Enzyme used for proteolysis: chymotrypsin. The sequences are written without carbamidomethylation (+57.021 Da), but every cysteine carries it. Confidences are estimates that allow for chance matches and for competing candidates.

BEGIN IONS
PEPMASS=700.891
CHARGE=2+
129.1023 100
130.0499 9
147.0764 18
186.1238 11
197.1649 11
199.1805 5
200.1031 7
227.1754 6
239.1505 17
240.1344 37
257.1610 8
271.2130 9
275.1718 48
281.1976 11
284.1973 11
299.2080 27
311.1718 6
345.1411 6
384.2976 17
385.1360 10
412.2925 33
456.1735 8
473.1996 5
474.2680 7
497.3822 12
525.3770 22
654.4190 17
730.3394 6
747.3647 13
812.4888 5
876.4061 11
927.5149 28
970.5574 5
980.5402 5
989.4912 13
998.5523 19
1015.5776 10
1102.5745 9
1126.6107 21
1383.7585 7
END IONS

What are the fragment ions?
130.0499 = y1-NH3, 147.0764 = y1, 186.1238 = b2, 199.1805 = internal-IL-CO, 200.1031 = internal-AQ, 227.1754 = internal-IL, 257.1610 = y2-H2O, 271.2130 = a3, 275.1718 = y2, 281.1976 = b3-H2O, 284.1973 = internal-GIL, 299.2080 = b3, 345.1411 = internal-GTDA, 384.2976 = a4, 412.2925 = b4, 474.2680 = y4, 497.3822 = a5, 525.3770 = b5, 654.4190 = b6, 730.3394 = y7-NH3, 747.3647 = y7, 812.4888 = b8, 876.4061 = y8, 927.5149 = b9, 970.5574 = a10, 980.5402 = b10-H2O, 989.4912 = y9, 998.5523 = b10, 1102.5745 = y10, 1126.6107 = b11

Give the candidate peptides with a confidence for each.
KGILLEGTDAQKQ
Chance of being right: 99%

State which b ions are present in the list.
b2, b3, b4, b5, b6, b8, b9, b10 and b11.

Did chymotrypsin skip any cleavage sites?
2 altogether: after L4 and L5.